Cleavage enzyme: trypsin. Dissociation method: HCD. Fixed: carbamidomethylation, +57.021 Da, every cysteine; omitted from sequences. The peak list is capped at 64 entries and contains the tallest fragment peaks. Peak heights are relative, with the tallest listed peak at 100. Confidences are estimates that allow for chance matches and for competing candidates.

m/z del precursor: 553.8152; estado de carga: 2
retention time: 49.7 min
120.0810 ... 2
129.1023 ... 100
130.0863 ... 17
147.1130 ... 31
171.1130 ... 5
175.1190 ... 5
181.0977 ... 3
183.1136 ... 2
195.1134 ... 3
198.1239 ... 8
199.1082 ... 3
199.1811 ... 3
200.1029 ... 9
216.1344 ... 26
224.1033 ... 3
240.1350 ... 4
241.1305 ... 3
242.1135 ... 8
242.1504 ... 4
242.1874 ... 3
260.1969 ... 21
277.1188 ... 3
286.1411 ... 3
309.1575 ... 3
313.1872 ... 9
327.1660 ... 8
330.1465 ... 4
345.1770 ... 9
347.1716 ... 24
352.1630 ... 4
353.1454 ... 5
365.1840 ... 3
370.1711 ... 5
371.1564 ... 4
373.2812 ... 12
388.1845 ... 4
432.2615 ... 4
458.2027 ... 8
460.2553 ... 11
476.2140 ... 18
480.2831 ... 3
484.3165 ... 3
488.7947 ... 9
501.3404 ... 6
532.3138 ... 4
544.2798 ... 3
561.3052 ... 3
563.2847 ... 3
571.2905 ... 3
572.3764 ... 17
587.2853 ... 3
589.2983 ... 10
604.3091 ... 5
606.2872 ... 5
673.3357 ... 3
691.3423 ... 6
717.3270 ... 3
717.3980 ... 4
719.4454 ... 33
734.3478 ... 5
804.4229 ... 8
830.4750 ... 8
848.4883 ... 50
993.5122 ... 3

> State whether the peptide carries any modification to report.
Yes; carbamylation on the N-terminus.

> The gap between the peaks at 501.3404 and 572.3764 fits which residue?
That is a gap of 71.0360, so it matches alanine (A) (residue mass 71.0371).

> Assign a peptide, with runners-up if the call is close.
[+43.0058]-SKEFAQIIK (prob. 99%)

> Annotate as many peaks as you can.
F immonium at 120.0810, y1-H2O at 129.1023, y1-NH3 at 130.0863, y1 at 147.1130, int AQ at 200.1029, b2-H2O at 241.1305, b2-NH3 at 242.1135, int QI at 242.1504, y2-H2O at 242.1874, y2 at 260.1969, int EF at 277.1188, int AQI at 313.1872, int FAQ at 347.1716, b3-H2O at 370.1711, b3-NH3 at 371.1564, y3 at 373.2812, b3 at 388.1845, int FAQI at 460.2553, int EFAQ at 476.2140, y8-NH3++ at 480.2831, y4-NH3 at 484.3165, y8++ at 488.7947, y4 at 501.3404, y5 at 572.3764, b5 at 606.2872, b6-NH3 at 717.3270, y6 at 719.4454, b6 at 734.3478, y7-H2O at 830.4750, y7 at 848.4883

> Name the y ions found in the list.
y1, y2, y3, y4, y5, y6, y7 and y8.

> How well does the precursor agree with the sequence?
theoretical_mz=553.8139; error=+2.4 ppm.

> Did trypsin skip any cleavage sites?
The count is 1, after K2.

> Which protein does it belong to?
Fumarate hydratase, mitochondrial (FH, P07954), residues 222 to 230.